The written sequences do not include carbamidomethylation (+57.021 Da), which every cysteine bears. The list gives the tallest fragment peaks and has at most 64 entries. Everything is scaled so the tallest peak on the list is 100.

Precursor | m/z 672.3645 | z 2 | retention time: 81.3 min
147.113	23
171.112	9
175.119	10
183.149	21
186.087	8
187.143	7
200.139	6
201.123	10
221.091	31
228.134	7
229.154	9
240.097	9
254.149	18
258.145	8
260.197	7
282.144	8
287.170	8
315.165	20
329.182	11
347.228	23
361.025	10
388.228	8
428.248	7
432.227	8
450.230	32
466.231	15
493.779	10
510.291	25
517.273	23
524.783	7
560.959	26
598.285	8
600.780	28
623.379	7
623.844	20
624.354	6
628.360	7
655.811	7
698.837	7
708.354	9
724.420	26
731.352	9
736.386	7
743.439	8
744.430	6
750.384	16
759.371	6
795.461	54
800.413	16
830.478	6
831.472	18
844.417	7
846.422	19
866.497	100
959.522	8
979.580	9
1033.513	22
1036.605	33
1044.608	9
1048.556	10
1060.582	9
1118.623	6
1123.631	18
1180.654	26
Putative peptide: YGSGLAATLYSLK - high, 99%
Modified residues: none | Formula: C62H98N14O19 | Theoretical neutral mass: 1342.7133 Da | Cleavages seen: 12 of 12 | From protein: Hydroxymethylglutaryl-CoA synthase, cytoplasmic (HMGCS1, Q01581) | Observed mass: 1342.714 Da
Fragment assignments: y1 147.113; b2 221.091; SGL internal 258.145; y2 260.197; GSGL internal 315.165; SGLA internal 329.182; y3 347.228; y4 510.291; y5 623.379; y6 724.420; y7 795.461; y8 866.497; y9 979.580; y10 1036.605; y11 1123.631; y12 1180.654

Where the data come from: The sample analysed here came from Homo sapiens. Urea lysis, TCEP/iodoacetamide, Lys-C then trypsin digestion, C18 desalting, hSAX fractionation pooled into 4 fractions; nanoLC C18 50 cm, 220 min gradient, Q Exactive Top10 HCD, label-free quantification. The sample: strain: NB4; material: cells; medium: RPMI-1640; method: label-free nanoLC-MS/MS, Q Exactive, Top10 HCD. The experiment used HCD for fragmentation.